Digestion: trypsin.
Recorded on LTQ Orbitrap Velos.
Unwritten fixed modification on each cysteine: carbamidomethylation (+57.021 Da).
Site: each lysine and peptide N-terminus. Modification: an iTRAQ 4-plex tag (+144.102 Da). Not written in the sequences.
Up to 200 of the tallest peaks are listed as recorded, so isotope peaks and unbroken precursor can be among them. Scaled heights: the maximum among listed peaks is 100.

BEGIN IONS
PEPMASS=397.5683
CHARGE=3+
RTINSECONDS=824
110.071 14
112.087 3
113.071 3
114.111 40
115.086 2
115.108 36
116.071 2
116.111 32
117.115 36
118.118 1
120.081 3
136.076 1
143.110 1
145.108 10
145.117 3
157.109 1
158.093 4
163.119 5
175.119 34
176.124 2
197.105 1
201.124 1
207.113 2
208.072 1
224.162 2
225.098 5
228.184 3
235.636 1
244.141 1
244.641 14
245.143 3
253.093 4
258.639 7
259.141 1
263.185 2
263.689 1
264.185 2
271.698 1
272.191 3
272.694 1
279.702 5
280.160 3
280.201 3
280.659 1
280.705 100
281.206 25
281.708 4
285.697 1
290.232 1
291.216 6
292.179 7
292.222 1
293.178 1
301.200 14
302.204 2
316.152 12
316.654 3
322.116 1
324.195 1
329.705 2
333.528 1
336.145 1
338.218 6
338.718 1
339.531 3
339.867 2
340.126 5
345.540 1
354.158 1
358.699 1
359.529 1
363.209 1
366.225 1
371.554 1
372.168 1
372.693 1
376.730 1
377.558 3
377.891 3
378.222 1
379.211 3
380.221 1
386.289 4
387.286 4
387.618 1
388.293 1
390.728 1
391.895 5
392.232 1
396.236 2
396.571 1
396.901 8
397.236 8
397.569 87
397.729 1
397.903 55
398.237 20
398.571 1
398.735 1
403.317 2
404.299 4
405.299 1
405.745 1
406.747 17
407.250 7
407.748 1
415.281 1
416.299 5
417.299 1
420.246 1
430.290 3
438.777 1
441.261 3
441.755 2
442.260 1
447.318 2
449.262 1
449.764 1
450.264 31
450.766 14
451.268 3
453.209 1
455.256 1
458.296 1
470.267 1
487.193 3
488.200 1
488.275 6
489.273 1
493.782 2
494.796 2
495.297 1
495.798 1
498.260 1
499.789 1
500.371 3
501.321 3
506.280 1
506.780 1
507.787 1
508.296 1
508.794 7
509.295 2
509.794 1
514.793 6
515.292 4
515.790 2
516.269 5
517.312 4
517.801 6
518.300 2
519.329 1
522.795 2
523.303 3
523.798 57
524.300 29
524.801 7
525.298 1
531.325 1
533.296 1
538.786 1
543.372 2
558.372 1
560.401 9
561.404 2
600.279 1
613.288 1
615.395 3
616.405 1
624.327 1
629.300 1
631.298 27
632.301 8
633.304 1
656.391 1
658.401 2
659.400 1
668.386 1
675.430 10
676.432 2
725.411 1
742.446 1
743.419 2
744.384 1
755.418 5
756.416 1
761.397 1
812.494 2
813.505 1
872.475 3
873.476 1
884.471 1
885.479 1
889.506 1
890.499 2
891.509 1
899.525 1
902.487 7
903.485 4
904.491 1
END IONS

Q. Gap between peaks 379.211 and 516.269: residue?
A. The separation is 137.058, consistent with histidine (H) at residue mass 137.059.

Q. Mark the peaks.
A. y1+ at 175.119 | y2+ at 447.318 | y2++ at 224.162 | y3+ at 560.401 | y3++ at 280.705 | y4+ at 675.430 | y4++ at 338.218 | y5+ at 812.494 | y5++ at 406.747 | y6+ at 899.525 | y6++ at 450.264 | b1+ at 292.179 | b2+ at 379.211 | b3+ at 516.269 | b3++ at 258.639 | b4+ at 631.298 | b4++ at 316.152 | b5+ at 744.384 | b5++ at 372.693 | b6++ at 508.794 | y1-H2O+ at 157.109 | y1-NH3+ at 158.093 | y2-NH3+ at 430.290 | y3-NH3+ at 543.372 | y3-NH3++ at 272.191 | y4-NH3+ at 658.401 | y4-NH3++ at 329.705 | y6-H2O++ at 441.261 | y6-NH3++ at 441.755 | b3-H2O+ at 498.260 | b4-H2O+ at 613.288 | b6-H2O++ at 499.789 | a1+ at 264.185 | a3+ at 488.275 | parent-NH3+++ at 391.895 | parent+++ at 397.569 | internal SH-CO at 197.105 | internal SH at 225.098 | internal HD at 253.093 | internal SHD-H2O at 322.116 | internal SHD at 340.126 | internal LK at 386.289 | internal SHDL at 453.209 | internal DLK at 501.321 | H immonium at 110.071 | R-NH3 immonium at 112.087 | F immonium at 120.081 | tag reporter at 114.111 | tag reporter at 115.108 | tag reporter at 116.111 | tag reporter at 117.115 | tag reporter 13C at 118.118 | y1+ 13C at 176.124 | b3++ 13C at 259.141 | y3-NH3++ 13C at 272.694 | y3++ 13C at 281.206 | y3++ 13C2 at 281.708 | b4++ 13C at 316.654 | y4++ 13C at 338.718 | parent-NH3+++ 13C at 392.232 | parent+++ 13C at 397.903 | parent+++ 13C2 at 398.237 | parent+++ 13C3 at 398.571 | y5++ 13C at 407.250 | y5++ 13C2 at 407.748 | y6-NH3++ 13C at 442.260 | y6++ 13C at 450.766 | y6++ 13C2 at 451.268 | b6++ 13C at 509.295 | b6++ 13C2 at 509.794 | y3+ 13C at 561.404 | b4+ 13C at 632.301 | b4+ 13C2 at 633.304 | y4-NH3+ 13C at 659.400 | y4+ 13C at 676.432

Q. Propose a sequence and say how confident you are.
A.
- FSHDLKR (confidence 99%)